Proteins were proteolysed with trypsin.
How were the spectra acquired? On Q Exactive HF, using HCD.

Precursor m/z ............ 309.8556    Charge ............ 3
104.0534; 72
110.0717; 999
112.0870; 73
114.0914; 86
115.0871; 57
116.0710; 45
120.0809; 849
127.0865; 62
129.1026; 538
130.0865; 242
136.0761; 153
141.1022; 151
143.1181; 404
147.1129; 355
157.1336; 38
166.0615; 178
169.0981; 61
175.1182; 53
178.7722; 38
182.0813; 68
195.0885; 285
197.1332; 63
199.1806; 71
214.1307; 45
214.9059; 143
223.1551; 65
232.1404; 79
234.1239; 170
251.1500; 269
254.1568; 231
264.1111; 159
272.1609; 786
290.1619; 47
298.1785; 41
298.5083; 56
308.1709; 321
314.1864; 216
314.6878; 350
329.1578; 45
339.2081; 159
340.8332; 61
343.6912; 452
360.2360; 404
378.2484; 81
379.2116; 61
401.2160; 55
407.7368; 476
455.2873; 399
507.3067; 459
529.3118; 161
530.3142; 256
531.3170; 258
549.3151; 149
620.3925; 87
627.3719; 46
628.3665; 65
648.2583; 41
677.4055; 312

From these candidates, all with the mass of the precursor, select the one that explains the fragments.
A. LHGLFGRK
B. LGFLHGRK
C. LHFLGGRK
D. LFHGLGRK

Option A: LHGLFGRK.

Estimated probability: 0.99
Interpreted peaks:
y1: 147.1129
y3: 360.2360
y4: 507.3067
y4(2+): 254.1568
y5: 620.3925
y6: 677.4055
y6(2+): 339.2081
y7(2+): 407.7368
y7(3+): 272.1609
b2: 251.1500
b3: 308.1709
y1-18: 129.1026
y1-17: 130.0865
b3-18: 290.1619
a2: 223.1551
int(HG): 195.0885
int(GR): 214.1307
imm. H: 110.0717
imm. R-17: 112.0870
imm. F: 120.0809